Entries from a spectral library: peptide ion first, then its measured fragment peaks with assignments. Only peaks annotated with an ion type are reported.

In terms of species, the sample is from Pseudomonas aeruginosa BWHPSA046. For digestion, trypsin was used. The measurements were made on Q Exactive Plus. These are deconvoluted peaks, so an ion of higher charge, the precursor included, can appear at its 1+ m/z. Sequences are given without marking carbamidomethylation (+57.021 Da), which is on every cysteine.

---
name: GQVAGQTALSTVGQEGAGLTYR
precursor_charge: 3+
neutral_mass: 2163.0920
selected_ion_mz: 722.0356
msms:
  169.061: 17  # b2-NH3
  173.128: 4  # internal LS-CO
  175.119: 13  # y1
  186.087: 65  # b2
  201.124: 5  # internal LS
  285.156: 23  # b3
  338.183: 10  # y2
  356.192: 6  # b4
  439.227: 18  # y3
  488.745: 7  # y9-H2O^2
  552.314: 5  # y4
  609.336: 43  # y5
  680.372: 11  # y6
  713.362: 10  # b8
  737.393: 94  # y7
  826.448: 7  # b9
  848.426: 5  # y8-H2O
  866.435: 45  # y8
  977.475: 4  # y9-NH3
  994.494: 16  # y9
  996.512: 4  # b11-H2O
  1034.495: 9  # y10-NH3
  1051.515: 100  # y10
  1150.584: 14  # y11
  1338.669: 9  # y13
  1451.758: 5  # y14
Confidence: 99%

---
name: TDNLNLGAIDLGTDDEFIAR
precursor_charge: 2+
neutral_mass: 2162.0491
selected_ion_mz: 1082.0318
msms:
  175.119: 8  # y1
  228.135: 8  # internal NL
  246.155: 5  # y2
  331.125: 14  # b3
  444.210: 8  # b4
  541.226: 12  # b5-NH3
  558.253: 9  # b5
  635.351: 13  # y5
  654.310: 12  # b6-NH3
  671.337: 14  # b6
  711.334: 7  # b7-NH3
  750.380: 12  # y6
  782.371: 11  # b8-NH3
  865.404: 5  # y7
  966.460: 9  # y8
  1023.475: 39  # y9
  1136.560: 32  # y10
  1233.583: 5  # y11-H2O
  1251.588: 60  # y11
  1364.671: 44  # y12
  1435.708: 25  # y13
  1474.721: 6  # y14-H2O
  1492.730: 100  # y14
  1605.812: 26  # y15
  1719.855: 22  # y16
Confidence: 99%